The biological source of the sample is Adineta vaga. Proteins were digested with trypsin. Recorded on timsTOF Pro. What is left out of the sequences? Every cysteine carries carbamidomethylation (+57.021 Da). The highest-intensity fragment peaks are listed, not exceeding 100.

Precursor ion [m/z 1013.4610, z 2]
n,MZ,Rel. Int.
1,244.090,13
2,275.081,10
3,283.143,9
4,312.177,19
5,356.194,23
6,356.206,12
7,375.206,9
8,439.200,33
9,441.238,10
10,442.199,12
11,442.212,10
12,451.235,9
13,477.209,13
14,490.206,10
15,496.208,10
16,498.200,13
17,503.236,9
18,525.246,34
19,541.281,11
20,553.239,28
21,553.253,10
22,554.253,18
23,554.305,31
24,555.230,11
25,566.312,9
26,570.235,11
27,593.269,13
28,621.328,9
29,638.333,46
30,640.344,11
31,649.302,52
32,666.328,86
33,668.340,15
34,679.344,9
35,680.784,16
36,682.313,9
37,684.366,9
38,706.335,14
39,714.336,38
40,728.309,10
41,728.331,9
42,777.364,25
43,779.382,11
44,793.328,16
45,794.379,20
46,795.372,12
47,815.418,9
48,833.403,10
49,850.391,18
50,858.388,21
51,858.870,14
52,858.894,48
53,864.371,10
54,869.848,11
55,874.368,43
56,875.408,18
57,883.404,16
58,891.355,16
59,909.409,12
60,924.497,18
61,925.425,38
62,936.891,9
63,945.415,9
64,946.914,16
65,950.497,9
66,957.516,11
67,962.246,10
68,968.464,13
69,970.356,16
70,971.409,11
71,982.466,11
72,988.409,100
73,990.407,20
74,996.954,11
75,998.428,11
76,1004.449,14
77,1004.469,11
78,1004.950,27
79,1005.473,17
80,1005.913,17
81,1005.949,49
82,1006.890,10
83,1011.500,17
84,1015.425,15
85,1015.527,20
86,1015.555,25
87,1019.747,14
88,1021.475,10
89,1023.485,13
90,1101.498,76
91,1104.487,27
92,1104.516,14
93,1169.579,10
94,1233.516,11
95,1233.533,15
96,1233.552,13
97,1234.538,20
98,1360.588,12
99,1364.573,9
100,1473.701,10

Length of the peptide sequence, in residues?
15 residues in total.

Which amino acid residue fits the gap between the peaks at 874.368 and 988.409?
It works out to 114.041, which fits asparagine (N) (residue mass 114.043).

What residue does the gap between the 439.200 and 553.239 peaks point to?
Peak-to-peak difference 114.039; matches asparagine (N), residue mass 114.043.

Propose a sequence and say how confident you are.
FYQNLQMLNCCIEHR
ID confidence: very strong, 99%

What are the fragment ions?
283.143,a2+
312.177,y2+
356.194,int(QNL)
439.200,b3+
525.246,a4+
553.239,b4+
554.305,y4+
638.333,a5+
649.302,b5-NH3+
666.328,b5+
714.336,y5+
728.331,y11-H2O++
777.364,b6-NH3+
794.379,b6+
858.388,y13++
874.368,y6+
925.425,b7+
988.409,y7+
1004.449,precursor-H2O++
1004.950,precursor-NH3++
1021.475,b8-NH3+
1101.498,y8+
1360.588,y10+
1473.701,y11+